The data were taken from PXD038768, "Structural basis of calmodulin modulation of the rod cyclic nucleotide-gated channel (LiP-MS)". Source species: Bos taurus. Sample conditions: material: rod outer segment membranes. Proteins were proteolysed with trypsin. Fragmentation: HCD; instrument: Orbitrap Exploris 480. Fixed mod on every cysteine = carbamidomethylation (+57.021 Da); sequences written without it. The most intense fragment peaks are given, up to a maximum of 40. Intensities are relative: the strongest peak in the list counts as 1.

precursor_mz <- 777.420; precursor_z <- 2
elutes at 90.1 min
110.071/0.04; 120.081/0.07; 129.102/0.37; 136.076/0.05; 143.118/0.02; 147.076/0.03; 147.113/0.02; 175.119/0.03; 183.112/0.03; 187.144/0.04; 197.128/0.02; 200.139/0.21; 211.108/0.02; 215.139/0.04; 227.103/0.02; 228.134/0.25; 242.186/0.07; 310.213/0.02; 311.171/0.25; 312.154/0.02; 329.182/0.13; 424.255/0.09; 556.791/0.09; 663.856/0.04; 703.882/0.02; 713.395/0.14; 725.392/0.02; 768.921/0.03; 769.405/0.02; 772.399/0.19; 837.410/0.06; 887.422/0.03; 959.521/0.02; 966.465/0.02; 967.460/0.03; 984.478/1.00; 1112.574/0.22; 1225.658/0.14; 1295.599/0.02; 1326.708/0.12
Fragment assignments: 772.40 y6 | 887.42 y7 | 984.48 y8 | 1112.57 y9 | 556.79 y9^2 | 1225.66 y10 | 1326.71 y11 | 663.86 y11^2 | 228.13 b2 | 329.18 b3 | 966.47 y8-H2O | 967.46 y8-NH3 | 211.11 b2-NH3 | 311.17 b3-H2O | 312.15 b3-NH3 | 424.26 b4-H2O | 200.14 a2 | 187.14 internal LT-CO | 197.13 internal LT-H2O | 215.14 internal LT | 242.19 internal LK | 120.08 immonium F | 136.08 immonium Y
ID: NLTLKPDSSLYRF
Reliability: confident, 99%
Molecular formula: C71H112N18O21 | Theoretical neutral mass: 1552.8249 Da | Share of listed intensity explained: 77% | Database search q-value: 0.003 | Protein match: Regulator of G-protein signaling 9 (RGS9, O46469) | Position in protein: 91-103 | Observed mass: 1552.825 Da | Termini: one end was not made by the enzyme